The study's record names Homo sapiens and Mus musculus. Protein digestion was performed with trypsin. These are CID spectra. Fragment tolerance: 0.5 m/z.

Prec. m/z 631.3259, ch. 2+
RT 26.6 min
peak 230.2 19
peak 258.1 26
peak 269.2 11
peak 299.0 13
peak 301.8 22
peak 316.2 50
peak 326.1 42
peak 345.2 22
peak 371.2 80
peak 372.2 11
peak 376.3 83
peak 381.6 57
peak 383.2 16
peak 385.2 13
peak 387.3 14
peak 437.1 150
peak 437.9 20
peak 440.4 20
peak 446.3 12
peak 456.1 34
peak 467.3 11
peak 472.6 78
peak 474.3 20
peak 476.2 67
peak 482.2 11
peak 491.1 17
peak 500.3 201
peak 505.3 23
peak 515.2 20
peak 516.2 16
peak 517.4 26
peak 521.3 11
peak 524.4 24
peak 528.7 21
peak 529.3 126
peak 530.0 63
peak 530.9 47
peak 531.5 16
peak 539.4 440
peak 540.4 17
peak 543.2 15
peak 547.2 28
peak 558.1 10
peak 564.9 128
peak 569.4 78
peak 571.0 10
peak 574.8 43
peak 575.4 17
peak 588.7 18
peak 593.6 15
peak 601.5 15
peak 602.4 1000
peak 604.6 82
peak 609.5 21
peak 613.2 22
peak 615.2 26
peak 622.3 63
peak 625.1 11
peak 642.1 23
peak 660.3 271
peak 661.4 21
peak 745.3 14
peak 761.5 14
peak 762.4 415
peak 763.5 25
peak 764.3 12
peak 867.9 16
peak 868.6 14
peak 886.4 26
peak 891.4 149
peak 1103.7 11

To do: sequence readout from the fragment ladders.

Charge 2+ and m/z 631.3259 put the neutral mass of the precursor at 1260.637 Da.

The y series is read from the C-terminus and starts from water plus a proton (19.018):
y1 376.3: +357.3 = K(+229.16)
y2 505.3: +129.0 = E
y3 602.4: +97.1 = P
y4 762.4: +160.0 = C(+57.02)
y5 891.4: +129.0 = E
Difference between MH+ and the last y ion: 370.2 = an unassigned stretch

b series, read from the N-terminus, starting from a proton (1.007):
b 371.2: +370.2 = an unassigned stretch
b 500.3: +129.1 = E
b 660.3: +160.0 = C(+57.02)
b 886.4: +226.1 = maybe E + P, or L/I + L/I; order not shown
Final b -> MH+ less water: 357.2 = K(+229.16)

Reading, N- to C-terminus: {370.2}EC(cam)PEK(tmt) (unresolved stretches are given as masses).

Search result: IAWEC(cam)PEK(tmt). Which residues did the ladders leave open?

IAW accounts for the 370.2 gap (calc. 370.200).
Total: 1260.638 Da calculated, 1260.637 Da from the precursor.

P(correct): 0.99
Matched peaks: 371.2 (b3) | 372.2 (b3 isotope) | 376.3 (y1) | 500.3 (b4) | 505.3 (y2) | 539.4 (y6^2) | 574.8 (y7^2) | 602.4 (y3) | 622.3 (precursor-H2O^2) | 660.3 (b5) | 661.4 (b5 isotope) | 762.4 (y4) | 763.5 (y4 isotope) | 886.4 (b7) | 891.4 (y5)